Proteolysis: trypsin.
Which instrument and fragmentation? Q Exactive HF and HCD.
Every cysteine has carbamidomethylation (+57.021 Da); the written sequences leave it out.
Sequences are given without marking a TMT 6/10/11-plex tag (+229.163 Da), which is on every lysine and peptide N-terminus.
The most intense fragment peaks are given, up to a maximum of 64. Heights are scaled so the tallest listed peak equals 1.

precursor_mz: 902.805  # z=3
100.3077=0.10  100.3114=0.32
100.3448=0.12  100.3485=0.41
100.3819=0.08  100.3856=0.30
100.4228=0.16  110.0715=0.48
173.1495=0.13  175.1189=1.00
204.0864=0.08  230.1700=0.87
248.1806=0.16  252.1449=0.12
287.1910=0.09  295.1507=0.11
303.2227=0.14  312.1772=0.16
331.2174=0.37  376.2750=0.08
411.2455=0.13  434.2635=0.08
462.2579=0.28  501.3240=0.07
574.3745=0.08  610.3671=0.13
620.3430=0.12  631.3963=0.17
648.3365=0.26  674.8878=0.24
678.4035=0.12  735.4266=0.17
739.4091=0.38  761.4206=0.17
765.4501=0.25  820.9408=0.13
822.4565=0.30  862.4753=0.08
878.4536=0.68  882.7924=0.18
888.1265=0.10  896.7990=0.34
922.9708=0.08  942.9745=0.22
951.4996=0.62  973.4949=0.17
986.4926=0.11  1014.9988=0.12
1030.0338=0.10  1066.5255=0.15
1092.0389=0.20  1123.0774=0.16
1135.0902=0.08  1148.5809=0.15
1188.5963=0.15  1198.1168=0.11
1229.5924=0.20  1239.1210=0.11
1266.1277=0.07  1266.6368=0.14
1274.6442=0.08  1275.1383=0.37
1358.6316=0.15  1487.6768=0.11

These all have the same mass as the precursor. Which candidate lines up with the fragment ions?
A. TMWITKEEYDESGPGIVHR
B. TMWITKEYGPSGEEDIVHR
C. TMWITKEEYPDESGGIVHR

A, that is, TMWITKEEYDESGPGIVHR.

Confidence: 0.99
What each peak is:
* 110.0715 = imm(H)
* 175.1189 = y1
* 230.1700 = intact tag
* 295.1507 = y2-NH3
* 303.2227 = a1
* 312.1772 = y2
* 331.2174 = b1
* 411.2455 = y3
* 434.2635 = a2
* 462.2579 = b2
* 610.3671 = b6++
* 620.3430 = a3
* 648.3365 = b3
* 674.8878 = b7++
* 678.4035 = y6
* 735.4266 = y7
* 739.4091 = b8++
* 761.4206 = b4
* 820.9408 = b9++
* 822.4565 = y8
* 862.4753 = b5
* 878.4536 = b10++
* 896.7990 = prec-H2O+++
* 922.9708 = y14++
* 942.9745 = b11++
* 951.4996 = y9
* 973.4949 = y15++
* 986.4926 = b12++
* 1014.9988 = b13++
* 1030.0338 = y16++
* 1066.5255 = y10
* 1092.0389 = b15++
* 1123.0774 = y17++
* 1148.5809 = b16++
* 1188.5963 = y18++
* 1198.1168 = b17++
* 1229.5924 = y11
* 1266.6368 = b18++
* 1358.6316 = y12
* 1487.6768 = y13